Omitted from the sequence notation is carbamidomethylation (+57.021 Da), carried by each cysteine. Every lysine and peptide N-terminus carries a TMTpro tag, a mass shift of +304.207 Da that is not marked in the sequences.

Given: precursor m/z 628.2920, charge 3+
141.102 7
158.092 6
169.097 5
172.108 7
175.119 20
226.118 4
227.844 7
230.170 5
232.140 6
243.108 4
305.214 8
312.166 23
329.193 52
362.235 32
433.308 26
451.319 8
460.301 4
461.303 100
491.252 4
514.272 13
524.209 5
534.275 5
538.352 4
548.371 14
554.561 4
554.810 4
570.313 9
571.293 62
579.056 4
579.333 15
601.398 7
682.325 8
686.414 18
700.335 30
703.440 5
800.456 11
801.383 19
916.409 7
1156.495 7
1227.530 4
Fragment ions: 175.119 -> y_1 +R, 232.140 -> y_2 +G, 329.193 -> y_3 +P, 514.272 -> y_5 +GQ, 571.293 -> y_6 +G, 700.335 -> y_7 +E, 801.383 -> y_8 +T, 916.409 -> y_9 +D, 362.235 -> b_1 +G, 461.303 -> b_2 +V, 686.414 -> b_5 +PAG, 800.456 -> b_6 +N, 158.092 -> y_1-NH3, 312.166 -> y_3-NH3, 682.325 -> y_7-H2O, 1156.495 -> y_12-H3PO4, 1227.530 -> y_13-H3PO4, 433.308 -> a_2, 141.102 -> internal PA-CO, 169.097 -> internal PA, 226.118 -> internal QP, 243.108 -> internal AGN, 305.214 -> cleaved tag
Sequences that fit: {"GVPAGNS[Phospho]DTEGGQPGR": 0.99}
Mods: phosphorylation on S7 | Formula: C67[13C]7H121N22[15N]2O31P | Calculated monoisotopic mass: 1881.8543 Da | Precursor error: -0.1 ppm | Explained intensity: 81% | Cleavages seen: 12 of 15 | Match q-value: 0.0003 | From protein: Apoptotic chromatin condensation inducer in the nucleus (ACIN1, Q9UKV3) | Protein positions: 832-847 | Observed mass: 1881.854 Da | Residues whose order the peaks leave open: P3-G5, G12-Q13

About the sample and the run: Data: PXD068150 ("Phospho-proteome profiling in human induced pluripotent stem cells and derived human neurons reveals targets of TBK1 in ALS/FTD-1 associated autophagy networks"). The biological source of the sample is Homo sapiens. Conditions of this sample: method: TMTpro 18-plex, Orbitrap HCD MS2. Proteolysis was carried out with trypsin. These are HCD spectra.